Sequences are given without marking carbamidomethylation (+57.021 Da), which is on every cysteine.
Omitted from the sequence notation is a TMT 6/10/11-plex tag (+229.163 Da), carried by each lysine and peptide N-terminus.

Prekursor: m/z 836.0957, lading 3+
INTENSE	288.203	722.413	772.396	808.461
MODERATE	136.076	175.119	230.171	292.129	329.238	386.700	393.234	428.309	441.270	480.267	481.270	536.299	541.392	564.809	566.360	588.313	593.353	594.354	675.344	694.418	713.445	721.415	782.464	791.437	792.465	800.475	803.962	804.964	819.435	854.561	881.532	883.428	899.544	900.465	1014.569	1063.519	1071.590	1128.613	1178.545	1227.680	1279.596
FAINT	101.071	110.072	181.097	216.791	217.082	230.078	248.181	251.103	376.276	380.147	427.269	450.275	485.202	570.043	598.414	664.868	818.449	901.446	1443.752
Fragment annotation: Q immonium at 101.071; Y immonium at 136.076; y1 at 175.119; int(TD) at 217.082; int(DGG) at 230.078; tag ion at 230.171; y2 at 288.203; int(YQ) at 292.129; b1 at 329.238; int(TDY) at 380.147; y8^2+ at 386.700; b2 at 428.309; int(PSGGAD) at 485.202; b3 at 541.392; y6 at 588.313; b4 at 598.414; y7 at 675.344; b5 at 713.445; y8 at 772.396; b6-18 at 782.464; b6 at 800.475; b7-18 at 881.532; y9-17 at 883.428; b7 at 899.544; b8 at 1014.569; y10 at 1063.519; b9 at 1071.590; b10 at 1128.613; y11 at 1178.545; b11 at 1227.680; y12 at 1279.596; b13 at 1443.752
Best candidate: VVLGDSVDGGVTDYQPSGGADIR (confidence 99%)
Elemental formula: C104[13C]4H173N28[15N]O39; Monoisotopic mass: 2505.2550 Da; Precursor error: +4.1 ppm; Cleavages seen: 18 of 22; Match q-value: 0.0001; Precursor neutral mass: 2505.265 Da; Order taken from the database: Y14-Q15, G18-D21

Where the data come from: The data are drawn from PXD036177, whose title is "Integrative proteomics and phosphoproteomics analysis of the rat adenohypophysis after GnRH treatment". organism=Rattus norvegicus. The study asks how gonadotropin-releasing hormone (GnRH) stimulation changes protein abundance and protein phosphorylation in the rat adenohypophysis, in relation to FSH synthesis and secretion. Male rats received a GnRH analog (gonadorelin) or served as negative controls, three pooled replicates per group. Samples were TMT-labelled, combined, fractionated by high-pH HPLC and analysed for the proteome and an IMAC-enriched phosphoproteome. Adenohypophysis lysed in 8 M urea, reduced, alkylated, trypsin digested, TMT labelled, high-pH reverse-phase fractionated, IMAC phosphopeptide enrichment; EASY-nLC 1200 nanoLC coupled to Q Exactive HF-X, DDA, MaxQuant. Sample details: material: adenohypophysis; multiplexed conditions: negative control and GnRH (gonadorelin) treated. The protease here was trypsin. MS2 fragmentation method: HCD.